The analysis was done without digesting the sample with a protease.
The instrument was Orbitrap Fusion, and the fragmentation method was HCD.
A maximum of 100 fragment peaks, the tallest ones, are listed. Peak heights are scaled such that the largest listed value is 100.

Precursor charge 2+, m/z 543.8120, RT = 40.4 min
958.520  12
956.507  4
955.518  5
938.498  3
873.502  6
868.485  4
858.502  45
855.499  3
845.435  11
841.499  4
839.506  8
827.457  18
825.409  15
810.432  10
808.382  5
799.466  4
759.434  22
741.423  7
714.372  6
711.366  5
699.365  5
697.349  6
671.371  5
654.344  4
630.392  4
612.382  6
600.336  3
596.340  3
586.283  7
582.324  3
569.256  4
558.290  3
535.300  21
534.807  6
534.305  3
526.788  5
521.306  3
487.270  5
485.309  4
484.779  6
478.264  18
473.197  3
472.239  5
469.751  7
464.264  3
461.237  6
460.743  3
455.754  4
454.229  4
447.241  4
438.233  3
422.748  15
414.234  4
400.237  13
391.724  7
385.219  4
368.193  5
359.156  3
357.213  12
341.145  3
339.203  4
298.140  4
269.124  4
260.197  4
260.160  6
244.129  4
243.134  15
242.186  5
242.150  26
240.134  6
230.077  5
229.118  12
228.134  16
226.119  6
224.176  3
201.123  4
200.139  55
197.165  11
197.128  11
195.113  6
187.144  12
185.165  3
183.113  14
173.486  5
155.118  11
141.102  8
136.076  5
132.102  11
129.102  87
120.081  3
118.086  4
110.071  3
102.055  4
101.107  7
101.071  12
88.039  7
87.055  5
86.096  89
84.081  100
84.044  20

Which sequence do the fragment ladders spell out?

Converting the precursor at m/z 543.8120 (2+) to neutral mass gives 1085.609 Da.

y ladder, read from the C-terminal end, beginning with water plus a proton (19.018):
y1 132.102: +113.084 = L/I
y2 260.160: +128.058 = Q
y ion 845.435: +585.275 = a gap (residues unknown)
y ion 958.520: +113.085 = L/I
How far from the last y ion to MH+? 128.10 = K

From the N-terminus, the b series, with one proton (1.007) as its origin:
b2 242.186: +241.179 = a gap that fits K + L/I (order open)
b3 357.213: +115.027 = D
b4 485.309: +128.096 = K
b5 600.336: +115.027 = D
b6 714.372: +114.036 = N
b7 827.457: +113.085 = L/I
b8 955.518: +128.061 = Q
MH+ less water exceeds the last b ion by 113.09, corresponding to L/I

The peptide in the match is KLDKDNLQI, at 1085.608 Da by calculation. The mass differences alone cannot distinguish L from I.

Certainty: almost certain, 99%
Identified fragments: 84.044 -> imm Q-NH3; 84.081 -> imm K-NH3; 86.096 -> imm L/I; 87.055 -> imm N; 88.039 -> imm D; 101.071 -> imm Q; 101.107 -> a1; 132.102 -> y1; 224.176 -> b2-H2O; 242.150 -> y2-H2O; 242.186 -> b2; 243.134 -> y2-NH3; 260.160 -> y2; 339.203 -> b3-H2O; 357.213 -> b3; 359.156 -> int. DKD; 414.234 -> b7++; 469.751 -> b8-NH3++; 472.239 -> int. LDKD; 473.197 -> int. DKDN; 478.264 -> b8++; 485.309 -> b4; 534.807 -> precursor-H2O++; 535.300 -> precursor-NH3++; 582.324 -> b5-H2O; 600.336 -> b5; 697.349 -> b6-NH3; 714.372 -> b6; 799.466 -> a7; 810.432 -> b7-NH3; 827.457 -> b7; 845.435 -> y7; 938.498 -> b8-NH3; 955.518 -> b8; 958.520 -> y8
Probable co-eluting peptide: NIVERVKEV (2+, m/z 543.32): 118.086 -> y1; 228.134 -> b2; 630.392 -> y5; 759.434 -> y6; 839.506 -> b7; 858.502 -> y7